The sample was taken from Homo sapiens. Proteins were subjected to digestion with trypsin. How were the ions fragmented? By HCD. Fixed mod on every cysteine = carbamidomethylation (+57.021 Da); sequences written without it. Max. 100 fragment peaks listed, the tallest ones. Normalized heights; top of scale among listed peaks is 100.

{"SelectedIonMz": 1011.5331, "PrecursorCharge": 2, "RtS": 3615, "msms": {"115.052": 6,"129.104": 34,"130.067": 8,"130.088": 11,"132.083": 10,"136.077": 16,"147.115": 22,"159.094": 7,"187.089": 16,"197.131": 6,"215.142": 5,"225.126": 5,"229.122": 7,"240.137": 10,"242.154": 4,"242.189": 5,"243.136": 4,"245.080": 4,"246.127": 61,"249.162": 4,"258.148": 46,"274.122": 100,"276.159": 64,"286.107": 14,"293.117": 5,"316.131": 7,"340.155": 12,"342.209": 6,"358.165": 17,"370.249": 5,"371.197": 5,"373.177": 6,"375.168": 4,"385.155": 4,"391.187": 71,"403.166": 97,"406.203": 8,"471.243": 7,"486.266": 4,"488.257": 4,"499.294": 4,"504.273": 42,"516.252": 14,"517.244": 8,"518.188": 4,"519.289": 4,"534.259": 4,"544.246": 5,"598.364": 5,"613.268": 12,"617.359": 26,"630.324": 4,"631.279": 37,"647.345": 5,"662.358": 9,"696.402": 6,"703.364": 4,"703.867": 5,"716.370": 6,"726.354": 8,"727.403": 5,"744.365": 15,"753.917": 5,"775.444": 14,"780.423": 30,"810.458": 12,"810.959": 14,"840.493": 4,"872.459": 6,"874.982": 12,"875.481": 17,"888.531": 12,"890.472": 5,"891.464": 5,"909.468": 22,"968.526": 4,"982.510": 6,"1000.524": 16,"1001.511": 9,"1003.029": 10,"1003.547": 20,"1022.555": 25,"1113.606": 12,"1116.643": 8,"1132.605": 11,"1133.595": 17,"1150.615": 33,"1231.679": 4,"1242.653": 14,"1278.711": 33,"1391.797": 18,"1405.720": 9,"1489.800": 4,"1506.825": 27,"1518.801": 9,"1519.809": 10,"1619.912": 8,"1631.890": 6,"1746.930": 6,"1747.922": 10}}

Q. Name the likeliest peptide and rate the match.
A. SWEIDLKQLEYLIDEK 0.99

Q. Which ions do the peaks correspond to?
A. 147.115 y1 | 276.159 y2 | 391.187 y3 | 504.273 y4 | 617.359 y5 | 780.423 y6 | 909.468 y7 | 1022.555 y8 | 1150.615 y9 | 1278.711 y10 | 1391.797 y11 | 696.402 y11(2+) | 1506.825 y12 | 753.917 y12(2+) | 1619.912 y13 | 810.458 y13(2+) | 874.982 y14(2+) | 274.122 b2 | 403.166 b3 | 516.252 b4 | 631.279 b5 | 744.365 b6 | 872.459 b7 | 1000.524 b8 | 1113.606 b9 | 1242.653 b10 | 1405.720 b11 | 703.364 b11(2+) | 1518.801 b12 | 1631.890 b13 | 1746.930 b14 | 129.104 y1-H2O | 130.088 y1-NH3 | 258.148 y2-H2O | 373.177 y3-H2O | 486.266 y4-H2O | 891.464 y7-H2O | 1132.605 y9-H2O | 1133.595 y9-NH3 | 1489.800 y12-NH3 | 385.155 b3-H2O | 613.268 b5-H2O | 726.354 b6-H2O | 982.510 b8-H2O | 246.127 a2 | 375.168 a3 | 488.257 a4 | 716.370 a6 | 1003.029 precursor-NH3(2+) | 215.142 internal-EI-CO | 225.126 internal-EI-H2O | 229.122 internal-ID | 242.154 internal-QL | 242.189 internal-LK | 243.136 internal-EI | 245.080 internal-DE | 293.117 internal-EY | 316.131 internal-WE | 340.155 internal-EID-H2O | 342.209 internal-IDL | 358.165 internal-EID | 370.249 internal-LKQ | 371.197 internal-QLE | 406.203 internal-LEY | 499.294 internal-KQLE | 519.289 internal-LEYL | 534.259 internal-QLEY | 544.246 internal-WEID | 136.077 immonium Y | 159.094 immonium W | 703.867 b11(2+) isotope | 810.959 y13(2+) isotope | 875.481 y14(2+) isotope | 1519.809 b12 isotope | 1747.922 b14 isotope

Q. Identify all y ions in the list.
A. y1, y2, y3, y4, y5, y6, y7, y8, y9, y10, y11, y12, y13 and y14.

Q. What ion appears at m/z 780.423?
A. It is y6 at m/z 780.423: the last 6 residues (YLIDEK), charge 1+.

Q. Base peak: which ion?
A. For m/z 274.122, the assignment is b2: the first 2 residues (SW), charge 1+.

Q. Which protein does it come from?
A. Tyrosine aminotransferase (TAT, P17735), residues 193 to 208.